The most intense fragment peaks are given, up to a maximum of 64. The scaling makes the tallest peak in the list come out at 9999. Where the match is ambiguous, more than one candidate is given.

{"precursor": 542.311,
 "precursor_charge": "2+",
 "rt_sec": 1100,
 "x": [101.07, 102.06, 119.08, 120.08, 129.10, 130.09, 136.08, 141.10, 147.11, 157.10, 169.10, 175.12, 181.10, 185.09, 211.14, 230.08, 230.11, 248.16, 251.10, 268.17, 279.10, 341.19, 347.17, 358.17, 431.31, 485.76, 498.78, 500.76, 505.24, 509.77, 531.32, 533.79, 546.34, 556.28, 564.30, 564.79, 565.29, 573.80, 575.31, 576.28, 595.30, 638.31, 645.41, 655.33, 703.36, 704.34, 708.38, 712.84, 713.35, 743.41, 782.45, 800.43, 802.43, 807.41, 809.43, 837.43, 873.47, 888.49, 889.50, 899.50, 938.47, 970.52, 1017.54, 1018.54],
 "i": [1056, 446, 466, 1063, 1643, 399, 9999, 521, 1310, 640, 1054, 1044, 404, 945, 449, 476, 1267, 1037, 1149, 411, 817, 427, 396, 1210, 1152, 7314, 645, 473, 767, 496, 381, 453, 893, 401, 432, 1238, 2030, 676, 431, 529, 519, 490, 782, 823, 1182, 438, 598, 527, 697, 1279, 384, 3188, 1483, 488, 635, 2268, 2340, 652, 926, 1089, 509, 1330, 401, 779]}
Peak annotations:
  147.11 y1
  575.31 y5
  703.36 y6
  802.43 y7
  873.47 y8
  970.52 y9
  485.76 y9^2
  211.14 b2
  129.10 y1-H2O
  130.09 y1-NH3
  533.79 p-NH3^2
  268.17 int PAV
  101.07 imm(Q)
  102.06 imm(E)
Top hit: IPAVQEAVEK
Estimated confidence: good
Elemental formula: C48H82N12O16
Backbone bonds with an ion: 6 of 9
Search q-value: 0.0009
Protein match: Chaperone protein DnaK (dnaK, F0RAD4)
Protein's organism: Cellulophaga lytica
Order not fixed by the main ion series: E6-E9
Probably co-isolated: TQQFAYDYQENEVDKKR (4+), giving y1 175.12, b2 230.11, b3 358.17, y3 431.31, b4 505.24, y4 546.34, b5 576.28, y5 645.41, y7 888.49, y8 1017.54

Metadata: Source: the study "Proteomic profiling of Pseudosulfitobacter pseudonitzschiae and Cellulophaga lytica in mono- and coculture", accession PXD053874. Organisms in this study: Cellulophaga lytica and Pseudosulfitobacter pseudonitzschiae. Conditions of this sample: material: cells from agar colonies; medium: RMAR agar (1.2% agar). Protein digestion was performed with trypsin. Mass spectrometer Orbitrap Exploris 480, fragmentation HCD.